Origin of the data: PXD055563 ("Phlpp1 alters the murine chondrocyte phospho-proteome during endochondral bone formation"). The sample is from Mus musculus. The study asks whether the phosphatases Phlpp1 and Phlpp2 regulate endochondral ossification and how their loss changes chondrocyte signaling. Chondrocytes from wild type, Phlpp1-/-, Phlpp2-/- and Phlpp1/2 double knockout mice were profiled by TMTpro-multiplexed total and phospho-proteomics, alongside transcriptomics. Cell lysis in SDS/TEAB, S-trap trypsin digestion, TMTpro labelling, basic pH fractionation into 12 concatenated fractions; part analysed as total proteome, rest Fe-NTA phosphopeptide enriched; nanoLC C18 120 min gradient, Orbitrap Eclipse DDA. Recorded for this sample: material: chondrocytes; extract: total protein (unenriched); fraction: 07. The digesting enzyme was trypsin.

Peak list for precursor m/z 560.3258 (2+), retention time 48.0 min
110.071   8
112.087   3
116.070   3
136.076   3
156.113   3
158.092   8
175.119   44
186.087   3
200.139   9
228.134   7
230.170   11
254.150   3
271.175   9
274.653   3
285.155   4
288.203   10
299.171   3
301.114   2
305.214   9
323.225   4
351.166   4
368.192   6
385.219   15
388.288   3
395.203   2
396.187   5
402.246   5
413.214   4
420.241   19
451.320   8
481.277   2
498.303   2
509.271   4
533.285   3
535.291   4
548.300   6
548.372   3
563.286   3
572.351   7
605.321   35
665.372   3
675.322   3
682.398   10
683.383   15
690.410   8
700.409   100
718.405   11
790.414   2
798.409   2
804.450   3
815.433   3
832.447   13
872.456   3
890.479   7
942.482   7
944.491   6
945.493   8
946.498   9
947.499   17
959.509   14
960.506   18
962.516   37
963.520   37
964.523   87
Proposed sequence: [TMTpro]-DQGINIR
Confidence: high
Mods: a TMTpro tag on the N-terminus
Molecular formula: C41[13C]7H83N13[15N]2O15
Matched intensity: 49%
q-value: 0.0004
Protein match: Clathrin interactor 1 (Clint1, Q99KN9)
Protein's organism: Mus musculus
Peak assignments:
110.071   8 "unknown"
112.087   3 "imm R-NH3"
116.070   3 "unknown"
136.076   3 "unknown"
156.113   3 "unknown"
158.092   8 "y1-NH3"
175.119   44 "y1"
186.087   3 "internal-QG"
200.139   9 "internal-IN-CO"
228.134   7 "internal-IN"
230.170   11 "unknown"
254.150   3 "unknown"
271.175   9 "y2-NH3"
274.653   3 "unknown"
285.155   4 "internal-GIN"
288.203   10 "y2"
299.171   3 "internal-QGI"
301.114   2 "unknown"
305.214   9 "tag ion"
323.225   4 "unknown"
351.166   4 "unknown"
368.192   6 "unknown"
385.219   15 "y3-NH3"
388.288   3 "unknown"
395.203   2 "unknown"
396.187   5 "unknown"
402.246   5 "y3"
413.214   4 "internal-QGIN"
420.241   19 "b1"
451.320   8 "unknown"
481.277   2 "unknown"
498.303   2 "y4-NH3"
509.271   4 "unknown"
533.285   3 "unknown"
535.291   4 "unknown"
548.300   6 "b2"
548.372   3 "unknown"
563.286   3 "unknown"
572.351   7 "y5"
605.321   35 "b3"
665.372   3 "unknown"
675.322   3 "unknown"
682.398   10 "unknown"
683.383   15 "y6-NH3"
690.410   8 "a4"
700.409   100 "y6"
718.405   11 "b4"
790.414   2 "unknown"
798.409   2 "unknown"
804.450   3 "a5"
815.433   3 "unknown"
832.447   13 "b5"
872.456   3 "unknown"
890.479   7 "unknown"
942.482   7 "unknown"
944.491   6 "unknown"
945.493   8 "unknown"
946.498   9 "unknown"
947.499   17 "unknown"
959.509   14 "unknown"
960.506   18 "unknown"
962.516   37 "unknown"
963.520   37 "unknown"
964.523   87 "unknown"